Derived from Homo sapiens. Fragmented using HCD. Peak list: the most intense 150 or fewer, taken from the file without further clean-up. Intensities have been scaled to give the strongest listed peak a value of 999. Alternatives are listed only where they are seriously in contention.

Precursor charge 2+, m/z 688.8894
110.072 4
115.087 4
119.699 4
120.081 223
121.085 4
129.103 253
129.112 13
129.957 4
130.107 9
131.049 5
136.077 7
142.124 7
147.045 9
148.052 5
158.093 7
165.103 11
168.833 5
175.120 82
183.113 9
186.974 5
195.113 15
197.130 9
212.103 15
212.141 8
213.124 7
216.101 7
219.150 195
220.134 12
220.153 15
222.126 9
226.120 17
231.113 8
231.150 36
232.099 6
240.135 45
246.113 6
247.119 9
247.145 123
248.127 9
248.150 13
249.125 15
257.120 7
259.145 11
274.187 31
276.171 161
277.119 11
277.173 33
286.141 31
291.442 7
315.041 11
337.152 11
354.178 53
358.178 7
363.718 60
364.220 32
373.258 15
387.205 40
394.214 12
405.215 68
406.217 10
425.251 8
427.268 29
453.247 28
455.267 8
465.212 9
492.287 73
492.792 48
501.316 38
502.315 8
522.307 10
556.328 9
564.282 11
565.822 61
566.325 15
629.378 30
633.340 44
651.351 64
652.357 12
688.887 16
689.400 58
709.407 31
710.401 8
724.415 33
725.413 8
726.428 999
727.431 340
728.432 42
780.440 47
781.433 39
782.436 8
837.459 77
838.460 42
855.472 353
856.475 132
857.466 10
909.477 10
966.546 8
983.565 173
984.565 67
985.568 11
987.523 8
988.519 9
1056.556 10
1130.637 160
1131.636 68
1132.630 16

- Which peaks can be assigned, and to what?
  175.120 is y1 +R, 274.187 is y2 +V, 373.258 is y3 +V, 501.316 is y4 +Q, 629.378 is y5 +Q, 726.428 is y6 +P, 363.718 is y6++, 855.472 is y7 +E, 983.565 is y8 +K, 492.287 is y8++, 1130.637 is y9 +F, 565.822 is y9++, 247.145 is b2 +FV, 394.214 is b3 +F, 522.307 is b4 +K, 651.351 is b5 +E, 158.093 is y1-NH3, 709.407 is y6-NH3, 837.459 is y7-H2O, 966.546 is y8-NH3, 633.340 is b5-H2O, 219.150 is a2, 688.887 is prec++, 226.120 is int. PQ, 276.171 is int. FK, 354.178 is int. PQQ, 387.205 is int. FKE-H2O, 405.215 is int. FKE, 453.247 is int. PQQV, 120.081 is imm(F), 121.085 is imm(F) isotope, 220.153 is a2 isotope, 248.150 is b2 isotope, 277.173 is int. FK isotope, 364.220 is y6++ isotope, 406.217 is int. FKE isotope, 492.792 is y8++ isotope, 502.315 is y4 isotope, 566.325 is y9++ isotope, 652.357 is b5 isotope, 727.431 is y6 isotope, 728.432 is y6 2nd isotope, 838.460 is y7-H2O isotope, 856.475 is y7 isotope, 984.565 is y8 isotope, 985.568 is y8 2nd isotope, 1131.636 is y9 isotope, 1132.630 is y9 2nd isotope

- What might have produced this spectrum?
  FVFKEPQQVVR
Estimated confidence: firm

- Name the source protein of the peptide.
  Alpha-ketoglutarate-dependent dioxygenase alkB homolog 3 (ALKBH3, Q96Q83), residues 54 to 64.